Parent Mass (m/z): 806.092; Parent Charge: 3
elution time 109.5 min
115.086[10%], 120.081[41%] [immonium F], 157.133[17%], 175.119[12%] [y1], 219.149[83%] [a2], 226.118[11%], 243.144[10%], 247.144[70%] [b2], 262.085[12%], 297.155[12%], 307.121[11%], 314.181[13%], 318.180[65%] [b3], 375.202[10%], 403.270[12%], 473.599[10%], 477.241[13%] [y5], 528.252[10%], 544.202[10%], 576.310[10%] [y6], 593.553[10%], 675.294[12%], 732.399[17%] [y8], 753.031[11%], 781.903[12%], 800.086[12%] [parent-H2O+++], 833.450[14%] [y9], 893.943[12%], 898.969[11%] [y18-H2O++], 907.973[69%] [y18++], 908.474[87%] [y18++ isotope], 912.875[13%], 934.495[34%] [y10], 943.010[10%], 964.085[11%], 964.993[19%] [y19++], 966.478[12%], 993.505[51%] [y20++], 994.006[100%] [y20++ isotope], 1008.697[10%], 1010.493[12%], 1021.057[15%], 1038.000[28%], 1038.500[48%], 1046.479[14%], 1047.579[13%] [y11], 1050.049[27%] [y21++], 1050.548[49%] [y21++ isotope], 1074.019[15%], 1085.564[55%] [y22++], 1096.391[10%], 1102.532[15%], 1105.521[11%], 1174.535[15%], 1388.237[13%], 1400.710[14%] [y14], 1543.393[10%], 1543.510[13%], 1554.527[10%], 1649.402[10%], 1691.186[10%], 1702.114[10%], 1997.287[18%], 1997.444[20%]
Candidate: VFAIGNPFGLDHTLTTGVVSGTGR - very strong
Modifications: none
Elemental formula: C108H170N30O33
Matched intensity: 61%
Source protein: PDZ domain-containing protein (CHLRE_02g088400v5, A0A2K3E132)
Location: 219-242
Taxon: Chlamydomonas reinhardtii
Observed mass: 2415.254 Da
Residues whose order the peaks leave open: V1-F2, P7-L10, D11-T13, G17-V18, S20-G23

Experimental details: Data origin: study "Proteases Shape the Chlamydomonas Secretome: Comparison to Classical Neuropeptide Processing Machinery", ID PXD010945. The material is from Chlamydomonas reinhardtii. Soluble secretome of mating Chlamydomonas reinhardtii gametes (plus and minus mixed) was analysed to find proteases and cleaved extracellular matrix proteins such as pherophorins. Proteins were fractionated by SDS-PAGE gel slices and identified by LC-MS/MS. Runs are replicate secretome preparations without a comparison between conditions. Sample conditions: material: soluble secretome of mating gametes; extract: SDS-PAGE gel slice, tryptic digest. Proteins were digested with trypsin. The measurements were made on Orbitrap Fusion.